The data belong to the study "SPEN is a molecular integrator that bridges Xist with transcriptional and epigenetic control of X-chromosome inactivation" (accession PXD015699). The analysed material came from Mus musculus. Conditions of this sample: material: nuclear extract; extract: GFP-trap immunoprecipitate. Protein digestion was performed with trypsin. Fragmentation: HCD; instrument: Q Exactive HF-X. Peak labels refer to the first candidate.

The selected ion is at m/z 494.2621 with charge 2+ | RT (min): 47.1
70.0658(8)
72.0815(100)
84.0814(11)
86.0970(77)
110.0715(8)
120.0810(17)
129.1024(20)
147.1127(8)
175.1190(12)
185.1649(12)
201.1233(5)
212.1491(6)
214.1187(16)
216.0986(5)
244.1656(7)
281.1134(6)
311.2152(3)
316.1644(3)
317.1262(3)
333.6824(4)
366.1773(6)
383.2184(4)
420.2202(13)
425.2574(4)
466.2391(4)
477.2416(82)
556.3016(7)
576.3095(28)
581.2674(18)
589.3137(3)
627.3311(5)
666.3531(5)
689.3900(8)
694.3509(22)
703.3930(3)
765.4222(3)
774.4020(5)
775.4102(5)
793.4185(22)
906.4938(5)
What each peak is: 175.1190: y1 +R; 556.3016: y4 +HFP; 627.3311: y5 +A; 774.4020: y6 +F; 214.1187: b2 +VN; 70.0658: P immonium; 72.0815: V immonium; 110.0715: H immonium; 120.0810: F immonium
Peptide: VNFAHFPR (prob. 98%)
Mods: none | Calculated monoisotopic mass: 986.5086 Da | Matched intensity: 31% | Backbone bonds with an ion: 4 of 7 | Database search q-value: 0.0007 | From protein: Leucine-rich repeat transmembrane neuronal protein 1 (Lrrtm1, Q8K377) | Protein's organism: Mus musculus | Observed mass: 986.510 Da | Order taken from the database: V1-N2, H5-P7
Probable second peptide in the scan: SQIHDIVLVGGSTR (3+), giving 216.0986: b2; 420.2202: y4; 466.2391: b4; 477.2416: y5; 576.3095: y6; 581.2674: b5; 689.3900: y7; 694.3509: b6; 793.4185: b7